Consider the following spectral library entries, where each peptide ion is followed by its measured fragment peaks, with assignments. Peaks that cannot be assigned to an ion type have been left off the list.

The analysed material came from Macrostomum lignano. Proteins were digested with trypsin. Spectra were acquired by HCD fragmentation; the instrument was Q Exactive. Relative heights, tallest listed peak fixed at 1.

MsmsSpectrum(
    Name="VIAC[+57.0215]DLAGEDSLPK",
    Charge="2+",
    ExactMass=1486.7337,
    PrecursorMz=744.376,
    mz=[129.103, 130.087, 133.043, 147.112, 185.165, 213.160, 226.155, 242.150, 244.166, 284.197, 300.155, 347.103, 357.250, 371.193, 389.150, 444.282, 460.185, 559.305, 816.412, 929.488, 1044.522, 1204.545, 1275.589],
    intensity=[0.347, 0.310, 0.086, 0.130, 1.000, 0.605, 0.106, 0.111, 0.650, 0.140, 0.070, 0.268, 0.071, 0.226, 0.072, 0.170, 0.120, 0.071, 0.246, 0.107, 0.169, 0.104, 0.150],
    label=["y1-H2O", "y1-NH3", "Imm-C(cam)", "y1", "a2", "b2", "y2-H2O", "LAG internal", "y2", "b3", "DLA internal", "AC[+57.0215]D internal", "y3", "LAGE internal", "C[+57.0215]DL internal", "y4", "IAC[+57.0215]D internal", "y5", "y8", "y9", "y10", "y11", "y12"]
)
Confidence: firm, 99%

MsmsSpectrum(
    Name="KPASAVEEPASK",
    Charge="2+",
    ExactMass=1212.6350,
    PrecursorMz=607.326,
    mz=[101.108, 102.055, 129.102, 130.086, 141.102, 147.113, 159.077, 169.097, 208.144, 209.129, 216.134, 226.155, 234.145, 238.118, 256.129, 279.182, 280.166, 297.192, 305.182, 327.166, 366.213, 384.224, 402.235, 426.235, 455.266, 513.268, 531.279, 534.272, 543.278, 554.330, 555.279, 598.320, 642.311, 660.321, 683.375, 759.389, 794.407, 812.416, 830.428, 917.458, 980.505, 988.496, 1067.540, 1085.548],
    intensity=[0.134, 0.062, 0.960, 0.140, 0.229, 0.266, 0.051, 0.285, 0.058, 0.099, 0.152, 0.236, 0.524, 0.049, 0.227, 0.198, 0.046, 0.087, 0.092, 0.172, 0.053, 0.156, 1.000, 0.099, 0.056, 0.117, 0.151, 0.099, 0.294, 0.097, 0.076, 0.320, 0.050, 0.173, 0.103, 0.140, 0.046, 0.323, 0.136, 0.352, 0.102, 0.337, 0.087, 0.498],
    label=["a1", "Imm-E", "y1-H2O", "y1-NH3", "PA-CO internal", "y1", "AS internal", "PA internal", "b2-H2O", "b2-NH3", "y2-H2O", "b2", "y2", "PAS-H2O internal", "PAS internal", "b3-H2O", "b3-NH3", "b3", "y3", "PASA internal", "b4-H2O", "b4", "y4", "PASAV internal", "b5", "y5-H2O", "y5", "b11++", "y11++", "b6", "PASAVE internal", "p-H2O++", "y6-H2O", "y6", "b7", "y7", "b8-H2O", "b8", "y8", "y9", "b10", "y10", "b11", "y11"]
)
Confidence: firm, 99%